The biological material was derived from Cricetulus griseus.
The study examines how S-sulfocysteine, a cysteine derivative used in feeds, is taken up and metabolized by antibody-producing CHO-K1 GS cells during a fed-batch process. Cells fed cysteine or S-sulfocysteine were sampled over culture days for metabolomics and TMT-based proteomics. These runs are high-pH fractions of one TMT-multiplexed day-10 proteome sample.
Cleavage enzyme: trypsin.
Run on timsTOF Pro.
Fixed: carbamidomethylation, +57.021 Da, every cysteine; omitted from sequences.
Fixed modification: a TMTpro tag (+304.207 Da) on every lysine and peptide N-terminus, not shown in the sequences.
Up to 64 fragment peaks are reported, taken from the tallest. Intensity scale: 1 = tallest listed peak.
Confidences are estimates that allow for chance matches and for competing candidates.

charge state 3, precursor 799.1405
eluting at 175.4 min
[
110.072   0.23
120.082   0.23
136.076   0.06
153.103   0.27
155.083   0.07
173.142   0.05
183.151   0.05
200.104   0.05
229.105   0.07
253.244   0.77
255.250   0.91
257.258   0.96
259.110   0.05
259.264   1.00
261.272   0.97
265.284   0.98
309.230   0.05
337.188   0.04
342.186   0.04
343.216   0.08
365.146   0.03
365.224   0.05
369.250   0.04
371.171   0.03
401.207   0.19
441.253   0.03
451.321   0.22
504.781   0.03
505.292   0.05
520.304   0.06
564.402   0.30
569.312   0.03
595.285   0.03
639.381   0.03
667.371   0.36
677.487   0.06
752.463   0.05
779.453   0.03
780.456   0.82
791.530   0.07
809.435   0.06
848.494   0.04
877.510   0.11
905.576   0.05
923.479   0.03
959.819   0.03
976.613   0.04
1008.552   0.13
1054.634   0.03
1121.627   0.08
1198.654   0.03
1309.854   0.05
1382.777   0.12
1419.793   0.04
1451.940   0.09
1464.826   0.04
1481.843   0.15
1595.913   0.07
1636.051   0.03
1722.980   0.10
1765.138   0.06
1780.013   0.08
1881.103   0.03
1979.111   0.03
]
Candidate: AGSFIPMLVQAANNILK
Probability: 99%
Mods: only the fixed ones
Monoisotopic mass: 2394.3954 Da
Precursor mass error: +1.8 ppm
Matched intensity: 25%
Bonds covered: 12 of 16
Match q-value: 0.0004
Measured neutral mass: 2394.400 Da
Specificity: one end was not made by the enzyme
Marked peaks:
451.32: y1
564.40: y2
677.49: y3
791.53: y4
905.58: y5
976.61: y6
520.30: b3
667.37: b4
780.46: b5
877.51: b6
1008.55: b7
1121.63: b8
1419.79: b11
639.38: a4
752.46: a5
342.19: internal-IPM
441.25: internal-PMLV
569.31: internal-PMLVQ
120.08: immonium F